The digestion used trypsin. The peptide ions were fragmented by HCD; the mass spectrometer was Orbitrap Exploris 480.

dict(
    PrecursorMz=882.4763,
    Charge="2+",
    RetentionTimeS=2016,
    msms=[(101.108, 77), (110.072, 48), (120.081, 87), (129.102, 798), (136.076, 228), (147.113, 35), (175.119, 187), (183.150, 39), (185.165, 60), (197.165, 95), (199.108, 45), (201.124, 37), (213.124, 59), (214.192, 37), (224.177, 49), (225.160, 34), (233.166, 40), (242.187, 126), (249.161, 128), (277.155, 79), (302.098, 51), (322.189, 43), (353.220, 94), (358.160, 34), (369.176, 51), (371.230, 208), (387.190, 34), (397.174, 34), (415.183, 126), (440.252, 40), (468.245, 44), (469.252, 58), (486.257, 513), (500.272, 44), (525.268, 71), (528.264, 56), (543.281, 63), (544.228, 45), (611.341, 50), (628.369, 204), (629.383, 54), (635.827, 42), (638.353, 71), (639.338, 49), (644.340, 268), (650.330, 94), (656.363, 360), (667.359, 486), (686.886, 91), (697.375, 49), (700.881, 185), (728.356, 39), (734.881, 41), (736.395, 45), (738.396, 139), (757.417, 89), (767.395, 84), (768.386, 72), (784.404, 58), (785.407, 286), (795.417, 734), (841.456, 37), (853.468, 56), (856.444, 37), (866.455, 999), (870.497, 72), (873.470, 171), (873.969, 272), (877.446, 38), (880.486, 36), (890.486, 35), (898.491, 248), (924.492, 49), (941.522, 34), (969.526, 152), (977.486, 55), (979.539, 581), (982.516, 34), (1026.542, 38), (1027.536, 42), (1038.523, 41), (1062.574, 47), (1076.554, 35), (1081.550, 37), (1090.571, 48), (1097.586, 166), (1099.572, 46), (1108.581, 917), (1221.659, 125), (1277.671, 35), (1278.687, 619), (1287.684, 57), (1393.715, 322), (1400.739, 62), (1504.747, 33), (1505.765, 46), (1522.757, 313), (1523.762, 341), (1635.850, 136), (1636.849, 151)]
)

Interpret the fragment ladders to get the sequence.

Precursor neutral mass is 1762.938 Da (m/z 882.4763, charge state 2+).

Series: y; read from: C-terminus; start: water plus a proton (19.018):
y1 175.119: +156.101 = R
y2 322.189: +147.070 = F
y3 469.252: +147.063 = F
y5 667.359: +198.107 = tentatively P + T, order unknown
y6 738.396: +71.037 = A
y7 795.417: +57.021 = G
y8 866.455: +71.038 = A
y9 979.539: +113.084 = L/I
y10 1108.581: +129.042 = E
y11 1221.659: +113.078 = L/I
y12 1278.687: +57.028 = G
y13 1393.715: +115.028 = D
y14 1522.757: +129.042 = E
y15 1635.850: +113.093 = L/I
Last y ion to whole peptide (MH+): 128.10 = K

Series: b; read from: N-terminus; start: a proton (1.007):
b2 242.187: +241.180 = tentatively K + L/I, order unknown
b3 371.230: +129.043 = E
b4 486.257: +115.027 = D
b5 543.281: +57.024 = G
b6 656.363: +113.082 = L/I
b7 785.407: +129.044 = E
b8 898.491: +113.084 = L/I
b9 969.526: +71.035 = A
b10 1026.542: +57.016 = G
b11 1097.586: +71.044 = A

Together the steps give KLEDGLELAGA[198.107 Da]FFR, with each open stretch written as its mass. Any L could be I.

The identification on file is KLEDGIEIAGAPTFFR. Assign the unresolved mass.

198.107 = PT (calculated 198.100)
Its calculated mass is 1762.925 Da, and the precursor gives 1762.938.

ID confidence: 0.99
Fragment matches:
a_1	101.108
immonium F	120.081
y_1	175.119
internal-PT	199.108
a_2	214.192
b_2-18	224.177
b_2-17	225.160
b_2	242.187
internal-EDG	302.098
y_2	322.189
b_3-18	353.220
internal-LED	358.160
b_3	371.230
internal-LEDG	415.183
b_4-18	468.245
y_3	469.252
b_4	486.257
b_5-18	525.268
b_5	543.281
y_11^2	611.341
a_6	628.369
b_6-18	638.353
b_6-17	639.338
y_5-17	650.330
b_6	656.363
y_5	667.359
y_6	738.396
b_7-18	767.395
b_7-17	768.386
b_7	785.407
y_7	795.417
y_8	866.455
a_8	870.497
parent-18^2	873.470
parent-18^2 13C	873.969
b_8-18	880.486
b_8	898.491
b_9	969.526
y_9	979.539
b_10	1026.542
y_10-18	1090.571
b_11	1097.586
y_10	1108.581
y_11	1221.659
b_13-18	1277.671
y_12	1278.687
y_13	1393.715
y_14-18	1504.747
y_14	1522.757
y_14 13C	1523.762
y_15	1635.850
y_15 13C	1636.849